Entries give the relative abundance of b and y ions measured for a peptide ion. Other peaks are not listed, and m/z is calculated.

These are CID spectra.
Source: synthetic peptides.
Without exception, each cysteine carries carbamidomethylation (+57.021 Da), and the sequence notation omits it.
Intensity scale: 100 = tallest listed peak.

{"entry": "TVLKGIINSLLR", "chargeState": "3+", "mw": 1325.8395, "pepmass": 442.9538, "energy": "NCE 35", "msms": [[175.12,1,"y1"],[201.12,11,"b2"],[201.15,11,"y3(2+)"],[244.66,1,"y4(2+)"],[288.20,4,"y2"],[301.68,3,"y5(2+)"],[306.71,1,"b6(2+)"],[314.21,1,"b3"],[358.23,2,"y6(2+)"],[363.25,2,"b7(2+)"],[401.29,3,"y3"],[414.77,1,"y7(2+)"],[420.27,2,"b8(2+)"],[442.30,1,"b4"],[463.79,1,"b9(2+)"],[488.32,5,"y4"],[499.32,1,"b5"],[507.33,2,"y9(2+)"],[520.33,1,"b10(2+)"],[563.87,100,"y10(2+)"],[576.87,1,"b11(2+)"],[602.36,6,"y5"],[612.41,4,"b6"],[613.40,3,"y11(2+)"],[715.45,1,"y6"],[725.49,3,"b7"],[828.53,1,"y7"],[839.53,1,"b8"],[885.55,1,"y8"],[926.57,1,"b9"],[1039.65,1,"b10"]]}

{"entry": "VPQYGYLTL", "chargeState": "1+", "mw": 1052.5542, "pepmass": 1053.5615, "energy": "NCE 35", "msms": [[325.19,2,"b3"],[346.23,1,"y3"],[488.25,14,"b4"],[509.30,1,"y4"],[545.27,9,"b5"],[566.32,4,"y5"],[708.34,51,"b6"],[729.38,18,"y6"],[821.42,100,"b7"],[857.44,10,"y7"],[922.47,34,"b8"],[954.49,29,"y8"]]}

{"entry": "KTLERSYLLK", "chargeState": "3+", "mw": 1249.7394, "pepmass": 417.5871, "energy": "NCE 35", "msms": [[147.11,3,"y1"],[172.12,1,"b3(2+)"],[187.14,1,"y3(2+)"],[230.15,1,"b2"],[236.64,1,"b4(2+)"],[260.20,1,"y2"],[312.19,1,"y5(2+)"],[314.69,1,"b5(2+)"],[343.23,1,"b3"],[358.21,1,"b6(2+)"],[373.28,1,"y3"],[390.24,4,"y6(2+)"],[439.74,1,"b7(2+)"],[454.76,1,"y7(2+)"],[472.28,1,"b4"],[496.28,4,"b8(2+)"],[511.31,23,"y8(2+)"],[536.34,1,"y4"],[552.82,15,"b9(2+)"],[561.83,100,"y9(2+)"],[623.38,1,"y5"],[628.38,1,"b5"],[715.41,1,"b6"],[779.48,1,"y6"],[878.47,1,"b7"],[908.52,1,"y7"],[991.56,1,"b8"],[1021.60,1,"y8"]]}

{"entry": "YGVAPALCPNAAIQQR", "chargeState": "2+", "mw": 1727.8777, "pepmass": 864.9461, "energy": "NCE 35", "msms": [[303.18,1,"y2"],[320.16,4,"b3"],[391.20,4,"b4"],[431.24,6,"y3"],[449.25,1,"y8(2+)"],[488.25,1,"b5"],[529.26,1,"y9(2+)"],[544.32,4,"y4"],[559.29,3,"b6"],[585.81,1,"y10(2+)"],[615.36,5,"y5"],[621.32,1,"y11(2+)"],[669.85,100,"y12(2+)"],[672.37,14,"b7"],[686.39,3,"y6"],[705.37,36,"y13(2+)"],[754.90,1,"y14(2+)"],[783.41,1,"y15(2+)"],[800.44,3,"y7"],[832.40,28,"b8"],[897.49,46,"y8"],[929.45,1,"b9"],[1043.50,1,"b10"],[1057.52,37,"y9"],[1114.54,3,"b11"],[1170.60,9,"y10"],[1185.57,2,"b12"],[1241.64,3,"y11"],[1298.66,5,"b13"],[1338.69,37,"y12"],[1409.73,1,"y13"],[1426.71,1,"b14"],[1508.80,1,"y14"],[1554.77,1,"b15"],[1565.82,1,"y15"]]}

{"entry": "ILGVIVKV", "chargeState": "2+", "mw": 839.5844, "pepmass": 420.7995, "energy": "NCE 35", "msms": [[227.18,35,"b2"],[229.67,1,"y4(2+)"],[246.18,5,"y2"],[284.20,3,"b3"],[307.72,1,"y6(2+)"],[345.25,6,"y3"],[362.26,16,"b7(2+)"],[364.26,1,"y7(2+)"],[383.27,15,"b4"],[458.33,22,"y4"],[496.35,5,"b5"],[557.40,2,"y5"],[595.42,11,"b6"],[614.42,100,"y6"],[723.51,11,"b7"],[727.51,6,"y7"]]}

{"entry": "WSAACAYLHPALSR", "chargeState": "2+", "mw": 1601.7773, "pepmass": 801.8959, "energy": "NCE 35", "msms": [[262.15,3,"y2"],[274.12,1,"b2"],[345.16,2,"b3"],[375.24,3,"y3"],[397.24,1,"y7(2+)"],[416.19,3,"b4"],[446.27,4,"y4"],[478.77,1,"y8(2+)"],[514.29,2,"y9(2+)"],[530.74,1,"b9(2+)"],[543.32,100,"y5"],[576.22,3,"b5"],[579.26,2,"b10(2+)"],[594.30,9,"y10(2+)"],[614.78,1,"b11(2+)"],[629.82,13,"y11(2+)"],[647.26,5,"b6"],[665.34,33,"y12(2+)"],[671.32,2,"b12(2+)"],[680.38,76,"y6"],[708.86,16,"y13(2+)"],[714.84,2,"b13(2+)"],[793.47,66,"y7"],[810.32,3,"b7"],[923.41,10,"b8"],[956.53,40,"y8"],[1027.57,33,"y9"],[1060.47,64,"b9"],[1157.52,2,"b10"],[1187.60,26,"y10"],[1228.56,3,"b11"],[1258.64,7,"y11"],[1329.67,5,"y12"],[1341.64,6,"b12"],[1416.71,1,"y13"],[1428.67,2,"b13"]]}

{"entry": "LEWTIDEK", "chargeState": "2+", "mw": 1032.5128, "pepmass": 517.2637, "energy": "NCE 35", "msms": [[147.11,1,"y1"],[243.13,33,"b2"],[276.16,8,"y2"],[303.16,1,"y5(2+)"],[391.18,5,"y3"],[396.20,5,"y6(2+)"],[429.21,6,"b3"],[460.72,1,"y7(2+)"],[504.27,5,"y4"],[530.26,2,"b4"],[605.31,15,"y5"],[643.34,2,"b5"],[758.37,8,"b6"],[791.39,100,"y6"],[887.41,1,"b7"],[920.44,4,"y7"]]}

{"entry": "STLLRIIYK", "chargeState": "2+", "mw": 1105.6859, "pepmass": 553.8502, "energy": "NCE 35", "msms": [[189.09,2,"b2"],[286.18,1,"b5(2+)"],[302.17,2,"b3"],[310.18,40,"y2"],[342.72,1,"b6(2+)"],[346.73,1,"y5(2+)"],[399.27,1,"b7(2+)"],[403.27,3,"y6(2+)"],[415.26,2,"b4"],[423.26,7,"y3"],[459.81,25,"y7(2+)"],[480.80,1,"b8(2+)"],[510.33,10,"y8(2+)"],[536.34,12,"y4"],[571.36,9,"b5"],[684.44,17,"b6"],[692.45,11,"y5"],[797.52,100,"b7"],[805.53,14,"y6"],[918.61,12,"y7"],[960.59,53,"b8"],[1019.66,1,"y8"]]}